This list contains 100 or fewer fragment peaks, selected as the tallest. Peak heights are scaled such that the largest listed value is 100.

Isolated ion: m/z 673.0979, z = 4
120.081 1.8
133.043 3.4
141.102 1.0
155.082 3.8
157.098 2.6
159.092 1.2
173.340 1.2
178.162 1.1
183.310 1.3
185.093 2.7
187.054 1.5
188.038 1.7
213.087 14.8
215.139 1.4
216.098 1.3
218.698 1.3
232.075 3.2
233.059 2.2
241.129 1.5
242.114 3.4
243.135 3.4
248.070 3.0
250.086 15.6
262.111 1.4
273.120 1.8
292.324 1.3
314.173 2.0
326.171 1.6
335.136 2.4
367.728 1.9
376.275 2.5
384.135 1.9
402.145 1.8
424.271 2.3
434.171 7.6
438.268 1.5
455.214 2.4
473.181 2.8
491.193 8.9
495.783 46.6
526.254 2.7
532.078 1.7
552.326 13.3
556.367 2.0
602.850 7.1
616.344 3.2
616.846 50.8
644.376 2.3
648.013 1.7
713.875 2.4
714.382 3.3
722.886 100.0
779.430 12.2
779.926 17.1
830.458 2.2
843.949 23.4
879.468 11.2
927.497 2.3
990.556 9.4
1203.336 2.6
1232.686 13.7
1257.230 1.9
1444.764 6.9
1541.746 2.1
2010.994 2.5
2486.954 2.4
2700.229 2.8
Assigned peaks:
- y2, 250.086
- y4, 434.171
- y5, 491.193
- b5^2, 438.268
- b6, 990.556
- b6^2, 495.783
- b7^2, 552.326
- b8, 1232.686
- b8^2, 616.846
- b10, 1444.764
- b10^2, 722.886
- b11^2, 779.430
- b12^2, 843.949
- b13^2, 879.468
- y2-H2O, 232.075
- y5-H2O, 473.181
- b3-NH3, 644.376
- b10-H2O^2, 713.875
- b14-NH3^2, 927.497
- internal-GP, 155.082
- internal-PS-CO, 157.098
- internal-PS, 185.093
- internal-PD, 213.087
- internal-TI, 215.139
- internal-SQ, 216.098
- internal-GPS, 242.114
- internal-IE, 243.135
- internal-SC(+57.02), 248.070
- internal-SQG, 273.120
- internal-IEA, 314.173
- internal-PDI, 326.171
- internal-GPSC(+57.02), 402.145
- internal-DIEP, 455.214
- internal-PDIEA, 526.254
- Imm-F, 120.081
- Imm-C(cam), 133.043
- b10-H2O^2+i, 714.382
- b11^2+i, 779.926
Possible identities: {"(+229.16)-RFQTIDIEPDIEALLSQGPSC(+57.02)A": "99%"}
Molecular formula: C114[13C]4H190N29[15N]O39S
Intensity explained: 87%
Backbone bonds with an ion: 11 of 21
From protein: Glutathione peroxidase 1 (GPX1, P07203)
Protein positions: 182-203
Taxon: Homo sapiens
Precursor neutral mass: 2688.362 Da
Order not shown by the fragments: R1-I5, P9-D10, L14-Q17, P19-S20, C21-A22

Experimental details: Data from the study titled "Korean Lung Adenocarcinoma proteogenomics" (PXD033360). The biological source of the sample is Homo sapiens. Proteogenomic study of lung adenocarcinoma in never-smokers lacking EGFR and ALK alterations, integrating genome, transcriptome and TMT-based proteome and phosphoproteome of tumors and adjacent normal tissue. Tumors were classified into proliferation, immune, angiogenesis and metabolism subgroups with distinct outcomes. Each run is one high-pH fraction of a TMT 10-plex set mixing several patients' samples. The sample: material: lung tissue; clinical group: never-smoker lung adenocarcinoma without EGFR or ALK alteration; extract: tryptic peptides, high-pH reversed-phase fraction, global proteome; fraction: 14. Digestion enzyme: trypsin. Spectra were acquired by HCD fragmentation; the instrument was Q Exactive.